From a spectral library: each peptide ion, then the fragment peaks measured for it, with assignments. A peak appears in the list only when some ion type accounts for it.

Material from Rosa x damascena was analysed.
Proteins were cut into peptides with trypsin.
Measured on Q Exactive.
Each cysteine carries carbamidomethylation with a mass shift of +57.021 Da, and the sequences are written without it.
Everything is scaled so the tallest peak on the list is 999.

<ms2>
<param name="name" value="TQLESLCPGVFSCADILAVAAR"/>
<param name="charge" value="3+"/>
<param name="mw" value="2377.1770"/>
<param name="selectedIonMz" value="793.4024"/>
<peak_list>
<p mz="120.081" intensity="999" assignment="imm. F"/>
<p mz="133.043" intensity="242" assignment="imm. C(cam)"/>
<p mz="155.082" intensity="230" assignment="int. PG"/>
<p mz="175.119" intensity="217" assignment="y1"/>
<p mz="185.129" intensity="120" assignment="int. LA"/>
<p mz="201.124" intensity="136" assignment="int. SL"/>
<p mz="230.114" intensity="376" assignment="b2"/>
<p mz="254.150" intensity="146" assignment="int. PGV"/>
<p mz="284.196" intensity="207" assignment="int. LAV"/>
<p mz="317.193" intensity="207" assignment="y3"/>
<p mz="343.199" intensity="115" assignment="b3"/>
<p mz="416.260" intensity="169" assignment="y4"/>
<p mz="487.302" intensity="350" assignment="y5"/>
<p mz="600.385" intensity="465" assignment="y6"/>
<p mz="713.468" intensity="226" assignment="y7"/>
<p mz="773.903" intensity="173" assignment="y15^2"/>
<p mz="814.376" intensity="127" assignment="b7-H2O"/>
<p mz="828.496" intensity="397" assignment="y8"/>
<p mz="832.394" intensity="200" assignment="b7"/>
<p mz="899.541" intensity="347" assignment="y9"/>
<p mz="1059.567" intensity="346" assignment="y10"/>
<p mz="1085.519" intensity="121" assignment="b10"/>
<p mz="1146.599" intensity="410" assignment="y11"/>
<p mz="1293.666" intensity="418" assignment="y12"/>
</peak_list>
</ms2>
How sure: 0.99